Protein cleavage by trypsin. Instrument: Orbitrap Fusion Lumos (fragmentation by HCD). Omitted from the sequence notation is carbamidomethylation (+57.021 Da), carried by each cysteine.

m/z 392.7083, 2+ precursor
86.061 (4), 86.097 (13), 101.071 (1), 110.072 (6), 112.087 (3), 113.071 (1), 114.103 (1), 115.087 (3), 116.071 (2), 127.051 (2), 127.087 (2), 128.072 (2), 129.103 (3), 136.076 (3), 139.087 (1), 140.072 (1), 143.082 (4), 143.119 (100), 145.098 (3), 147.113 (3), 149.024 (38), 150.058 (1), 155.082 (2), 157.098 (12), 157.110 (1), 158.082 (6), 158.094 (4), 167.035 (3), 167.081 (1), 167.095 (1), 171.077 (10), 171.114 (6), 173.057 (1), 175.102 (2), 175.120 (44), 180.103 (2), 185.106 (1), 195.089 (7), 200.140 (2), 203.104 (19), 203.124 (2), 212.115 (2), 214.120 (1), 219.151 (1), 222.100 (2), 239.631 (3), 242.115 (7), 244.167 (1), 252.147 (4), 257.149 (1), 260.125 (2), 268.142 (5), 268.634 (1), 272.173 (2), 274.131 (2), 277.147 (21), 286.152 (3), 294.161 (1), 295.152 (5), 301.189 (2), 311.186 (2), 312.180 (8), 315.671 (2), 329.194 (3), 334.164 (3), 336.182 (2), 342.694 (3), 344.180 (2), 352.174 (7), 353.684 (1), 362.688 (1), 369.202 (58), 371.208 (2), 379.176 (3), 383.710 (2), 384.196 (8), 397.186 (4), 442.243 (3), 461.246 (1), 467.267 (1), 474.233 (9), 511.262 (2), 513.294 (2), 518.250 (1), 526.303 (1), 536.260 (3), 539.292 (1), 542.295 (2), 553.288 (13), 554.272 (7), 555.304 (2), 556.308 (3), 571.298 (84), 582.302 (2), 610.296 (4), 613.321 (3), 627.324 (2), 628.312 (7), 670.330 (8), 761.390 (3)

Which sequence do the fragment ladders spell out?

In neutral form, the 2+ precursor at m/z 392.7083 has a mass of 783.402 Da.

y series, C-terminal end first, starting from the mass of water plus a proton (19.018):
y1 175.120: +156.102 = R
y2 312.180: +137.060 = H
y3 369.202: +57.022 = G
y5 571.298: +202.096 = maybe A + M, or T + T; order not shown
From the last y ion to the whole peptide (MH+): 213.11 = maybe G + R, or N + V; order not shown

b series, N-terminal residue first, counted from a proton (1.007):
b ion 157.098: +156.091 = maybe R, or G + V; order not shown
b ion 214.120: +57.022 = G
b ion 610.296: +396.176 = a gap, not read here
Interval from the last b ion to the full peptide (MH+ less H2O): 156.10 = R

Together the steps give [156.091]G[202.096]GHR, with each open stretch written as its mass.

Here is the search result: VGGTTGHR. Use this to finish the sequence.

156.091 = VG (calculated 156.090)
202.096 = TT (calculated 202.095)
Calculated mass 783.399 Da; observed 783.402 Da.

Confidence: 90%
Assigned peaks:
175.12	y1
312.18	y2
369.20	y3
571.30	y5
286.15	y5²⁺
157.10	b2
214.12	b3
610.30	b7
157.11	y1-H2O
158.09	y1-NH3
295.15	y2-NH3
352.17	y3-NH3
553.29	y5-H2O
554.27	y5-NH3
277.15	y5-H2O²⁺
139.09	b2-H2O
129.10	a2
582.30	a7
384.20	parent-NH3²⁺
167.10	int. GH-CO
195.09	int. GH
203.10	int. TT
242.12	int. GTT-H2O
260.13	int. GTT
397.19	int. TTGH
110.07	H immonium
112.09	R-NH3 immonium